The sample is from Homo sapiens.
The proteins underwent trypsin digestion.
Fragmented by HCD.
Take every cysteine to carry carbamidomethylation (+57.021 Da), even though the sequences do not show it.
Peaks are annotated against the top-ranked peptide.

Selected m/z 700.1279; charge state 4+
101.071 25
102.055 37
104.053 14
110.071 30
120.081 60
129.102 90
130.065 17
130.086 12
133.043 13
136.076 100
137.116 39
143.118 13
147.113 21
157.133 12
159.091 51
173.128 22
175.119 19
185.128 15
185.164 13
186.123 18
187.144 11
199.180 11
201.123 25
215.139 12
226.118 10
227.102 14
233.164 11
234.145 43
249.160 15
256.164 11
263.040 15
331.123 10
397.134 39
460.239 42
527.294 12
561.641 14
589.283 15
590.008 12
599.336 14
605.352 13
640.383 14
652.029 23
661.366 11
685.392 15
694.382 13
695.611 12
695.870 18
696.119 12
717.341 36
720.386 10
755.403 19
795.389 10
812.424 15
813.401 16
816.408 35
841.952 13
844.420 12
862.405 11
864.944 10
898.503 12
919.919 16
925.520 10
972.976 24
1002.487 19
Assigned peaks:
* 147.113 = y1
* 234.145 = y2
* 460.239 = y4
* 589.283 = y5
* 717.341 = y6
* 816.408 = y7
* 1002.487 = y8
* 844.420 = y14++
* 527.294 = b5
* 640.383 = b6
* 755.403 = b7
* 812.424 = b8
* 925.520 = b9
* 605.352 = b12++
* 720.386 = b14++
* 841.952 = b16++
* 561.641 = b16+++
* 898.503 = b17++
* 599.336 = b17+++
* 661.366 = b18+++
* 694.382 = b19+++
* 129.102 = y1-H2O
* 130.086 = y1-NH3
* 795.389 = b8-NH3
* 695.611 = p-H2O++++
* 695.870 = p-NH3++++
* 101.071 = Imm-Q
* 102.055 = Imm-E
* 159.091 = Imm-W
* 696.119 = p-NH3++++ 13C
Proposed sequence: AAREVLN[Deamidated]GLGKVTEKDIWVQEPESK [0.99]
Modified residues: deamidation on N7
Molecular formula: C123H201N33O41
Monoisotopic mass: 2796.4658 Da
Explained intensity: 49%
Bonds covered: 16 of 24
Stretches of unproven order: A1-V5, G10-K11, T13-E14, K15-D16, P22-E23